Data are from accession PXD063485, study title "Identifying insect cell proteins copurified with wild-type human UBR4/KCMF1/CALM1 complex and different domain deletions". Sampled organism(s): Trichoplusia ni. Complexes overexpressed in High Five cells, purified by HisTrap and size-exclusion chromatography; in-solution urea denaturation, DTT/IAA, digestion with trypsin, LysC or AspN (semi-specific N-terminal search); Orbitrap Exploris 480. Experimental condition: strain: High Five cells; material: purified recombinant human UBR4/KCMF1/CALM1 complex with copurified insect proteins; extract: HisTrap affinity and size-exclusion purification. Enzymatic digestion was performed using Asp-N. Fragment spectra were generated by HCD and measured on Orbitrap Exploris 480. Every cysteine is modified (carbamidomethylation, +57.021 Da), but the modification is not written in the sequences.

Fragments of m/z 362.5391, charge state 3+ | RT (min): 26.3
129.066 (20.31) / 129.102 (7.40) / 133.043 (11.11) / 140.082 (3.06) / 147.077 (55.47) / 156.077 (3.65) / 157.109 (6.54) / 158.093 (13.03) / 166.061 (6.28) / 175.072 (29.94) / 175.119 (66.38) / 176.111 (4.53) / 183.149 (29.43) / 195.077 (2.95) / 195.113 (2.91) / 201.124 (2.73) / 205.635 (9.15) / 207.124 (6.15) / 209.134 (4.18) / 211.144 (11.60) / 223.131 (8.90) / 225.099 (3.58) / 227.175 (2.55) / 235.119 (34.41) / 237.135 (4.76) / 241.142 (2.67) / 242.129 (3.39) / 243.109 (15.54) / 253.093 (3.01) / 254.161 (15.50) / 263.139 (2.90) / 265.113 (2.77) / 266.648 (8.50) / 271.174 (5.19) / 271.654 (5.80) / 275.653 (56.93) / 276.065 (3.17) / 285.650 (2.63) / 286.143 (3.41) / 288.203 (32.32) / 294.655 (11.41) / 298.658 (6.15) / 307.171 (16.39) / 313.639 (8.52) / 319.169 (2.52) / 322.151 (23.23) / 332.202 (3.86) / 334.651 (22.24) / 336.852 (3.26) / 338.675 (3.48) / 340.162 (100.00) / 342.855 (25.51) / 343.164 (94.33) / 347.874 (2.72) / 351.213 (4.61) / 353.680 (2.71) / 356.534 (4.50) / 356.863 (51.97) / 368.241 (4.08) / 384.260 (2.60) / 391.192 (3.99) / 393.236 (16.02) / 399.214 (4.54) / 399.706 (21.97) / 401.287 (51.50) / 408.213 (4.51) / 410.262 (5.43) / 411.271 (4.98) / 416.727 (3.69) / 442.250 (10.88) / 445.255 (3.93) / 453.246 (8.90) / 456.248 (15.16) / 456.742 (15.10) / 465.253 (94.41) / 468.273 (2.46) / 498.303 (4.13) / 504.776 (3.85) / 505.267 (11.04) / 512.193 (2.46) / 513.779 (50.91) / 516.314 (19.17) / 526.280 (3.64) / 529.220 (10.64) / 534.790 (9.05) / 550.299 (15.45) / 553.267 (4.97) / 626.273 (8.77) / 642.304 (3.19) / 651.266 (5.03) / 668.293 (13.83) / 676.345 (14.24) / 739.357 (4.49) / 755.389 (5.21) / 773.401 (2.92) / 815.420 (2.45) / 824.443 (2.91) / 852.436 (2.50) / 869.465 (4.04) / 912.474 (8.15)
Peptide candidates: {"RPRCDLLR": "99%"}
Modified residues: only the fixed ones; Molecular formula: C44H80N18O12S; Matched intensity: 48%; Cleavages seen: 7 of 7; Measured neutral mass: 1084.595 Da; Cleavage: one end was not made by the enzyme; Order taken from the database: none
Fragment ions: y1 (175.119); y2 (288.203); y3 (401.287); y4 (516.314); y5 (676.345); y5^2 (338.675); y6^2 (416.727); y7^2 (465.253); b2 (254.161); b3 (410.262); b3^2 (205.635); b4^2 (285.650); b5^2 (343.164); b6^2 (399.706); b7^2 (456.248); y1-18 (157.109); y1-17 (158.093); y2-17 (271.174); y3-17 (384.260); y4-18 (498.303); y6-17 (815.420); y6-17^2 (408.213); y7-17 (912.474); y7-17^2 (456.742); b2-17 (237.135); b3-17 (393.236); b4-17 (553.267); b5-17 (668.293); b5-17^2 (334.651); b6-17^2 (391.192); parent-18^3 (356.534); parent-17^3 (356.863); LL internal (227.175); CD internal (276.065); PRCD internal (529.220); PRCDL internal (642.304); PRCDLL internal (755.389); Imm-C(cam) (133.043)